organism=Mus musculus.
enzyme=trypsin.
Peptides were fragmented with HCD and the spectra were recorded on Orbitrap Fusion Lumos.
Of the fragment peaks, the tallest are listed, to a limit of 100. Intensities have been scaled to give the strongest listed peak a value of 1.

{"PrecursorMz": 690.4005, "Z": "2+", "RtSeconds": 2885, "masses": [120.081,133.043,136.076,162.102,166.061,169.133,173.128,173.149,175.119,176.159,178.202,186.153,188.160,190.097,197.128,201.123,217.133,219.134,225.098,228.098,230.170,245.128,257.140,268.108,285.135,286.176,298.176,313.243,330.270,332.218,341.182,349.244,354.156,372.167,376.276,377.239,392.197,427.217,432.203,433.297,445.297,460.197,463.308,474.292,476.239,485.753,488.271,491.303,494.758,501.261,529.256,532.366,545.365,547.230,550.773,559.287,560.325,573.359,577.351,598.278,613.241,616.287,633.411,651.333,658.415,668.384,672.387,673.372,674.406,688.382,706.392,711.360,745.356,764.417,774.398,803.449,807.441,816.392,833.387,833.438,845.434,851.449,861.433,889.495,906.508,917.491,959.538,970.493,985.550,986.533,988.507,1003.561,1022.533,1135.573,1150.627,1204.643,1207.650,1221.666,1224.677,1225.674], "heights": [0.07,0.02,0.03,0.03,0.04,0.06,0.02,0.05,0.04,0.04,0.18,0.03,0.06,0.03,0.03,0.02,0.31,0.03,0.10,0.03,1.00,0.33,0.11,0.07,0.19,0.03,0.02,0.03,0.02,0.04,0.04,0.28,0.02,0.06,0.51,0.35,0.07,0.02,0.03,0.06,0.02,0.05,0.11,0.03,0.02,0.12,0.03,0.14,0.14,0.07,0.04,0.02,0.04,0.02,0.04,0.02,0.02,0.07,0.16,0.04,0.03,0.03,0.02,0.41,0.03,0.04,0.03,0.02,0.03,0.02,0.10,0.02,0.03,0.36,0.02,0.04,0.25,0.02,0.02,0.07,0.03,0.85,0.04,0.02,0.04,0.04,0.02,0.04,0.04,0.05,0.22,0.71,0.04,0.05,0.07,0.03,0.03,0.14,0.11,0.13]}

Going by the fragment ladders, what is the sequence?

Precursor neutral mass is 1378.786 Da (m/z 690.4005, charge state 2+).

Start at 19.018 (water plus a proton) and follow the y series from the C-terminus:
y1 376.276: +357.258 = K(+229.16)
y2 463.308: +87.032 = S
y3 577.351: +114.043 = N
y4 706.392: +129.041 = E
y5 807.441: +101.049 = T
y6 906.508: +99.067 = V
y7 1003.561: +97.053 = P
Going from the last y ion to the whole peptide (MH+): 376.23 = F with the terminal +229.16

b series, N-terminal end first, starting from the mass of a proton (1.007):
b1 377.239: +376.232 = F with the terminal +229.16
b2 474.292: +97.053 = P
b3 573.359: +99.067 = V
b4 674.406: +101.047 = T
b5 803.449: +129.043 = E
b6 917.491: +114.042 = N
From the end of the b ladder to the whole peptide (MH+, less water): 444.29 = a gap, perhaps K(+229.16) + S

The match is the peptide (+229.16)-FPVTENSK(+229.16). Its calculated mass is 1378.786 Da.

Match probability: 0.99
Peaks accounted for: tag ion 230.170; y7 1003.561; y1 376.276; b1 377.239; a1 349.244; y5 807.441; y3 577.351; y2 463.308; y4 706.392; imm(F) 120.081; b3 573.359; b5 803.449; y6 906.508; b6 917.491; a3 545.365; y7-H2O 985.550; b2 474.292; b4 674.406; y3-NH3 560.325; y4-H2O 688.382; int PVTE 427.217; a6 889.495; y2-H2O 445.297; int PVT 298.176